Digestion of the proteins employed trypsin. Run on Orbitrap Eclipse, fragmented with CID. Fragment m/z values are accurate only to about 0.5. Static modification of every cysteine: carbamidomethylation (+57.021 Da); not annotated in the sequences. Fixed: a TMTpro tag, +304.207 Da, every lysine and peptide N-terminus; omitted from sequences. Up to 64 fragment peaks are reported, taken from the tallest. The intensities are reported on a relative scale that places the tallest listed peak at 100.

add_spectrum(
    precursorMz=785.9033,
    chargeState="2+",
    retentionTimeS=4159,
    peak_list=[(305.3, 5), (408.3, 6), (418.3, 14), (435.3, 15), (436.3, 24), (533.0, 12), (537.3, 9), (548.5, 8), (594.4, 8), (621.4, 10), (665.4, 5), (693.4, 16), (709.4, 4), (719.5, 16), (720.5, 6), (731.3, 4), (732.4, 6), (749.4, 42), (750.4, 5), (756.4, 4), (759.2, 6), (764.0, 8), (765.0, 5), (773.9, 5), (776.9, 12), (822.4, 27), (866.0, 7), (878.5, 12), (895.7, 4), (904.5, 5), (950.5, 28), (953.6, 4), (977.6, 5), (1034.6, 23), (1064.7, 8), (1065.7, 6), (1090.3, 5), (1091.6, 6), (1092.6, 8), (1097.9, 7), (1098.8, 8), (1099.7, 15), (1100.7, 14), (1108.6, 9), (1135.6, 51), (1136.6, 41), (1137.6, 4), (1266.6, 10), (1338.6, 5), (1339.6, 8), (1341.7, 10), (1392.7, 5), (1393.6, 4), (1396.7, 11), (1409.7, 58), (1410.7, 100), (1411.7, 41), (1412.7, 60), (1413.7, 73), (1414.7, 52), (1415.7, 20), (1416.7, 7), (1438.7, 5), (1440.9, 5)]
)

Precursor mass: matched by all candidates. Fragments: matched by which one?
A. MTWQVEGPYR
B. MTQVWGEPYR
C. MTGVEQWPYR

C, peptide MTGVEQWPYR. Matched ions (b and y): 10 for A, 11 for B and 14 for C.

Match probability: 99%
Fragment matches: [(408.3, "a1"), (418.3, "y3-17"), (435.3, "y3"), (436.3, "b1"), (537.3, "b2"), (594.4, "b3"), (621.4, "y4"), (665.4, "a4"), (693.4, "b4"), (732.4, "y5-17"), (749.4, "y5"), (750.4, "y5 isotope"), (776.9, "parent-18^2+"), (822.4, "b5"), (878.5, "y6"), (950.5, "b6"), (977.6, "y7"), (1034.6, "y8"), (1108.6, "a7"), (1135.6, "y9"), (1396.7, "b9")]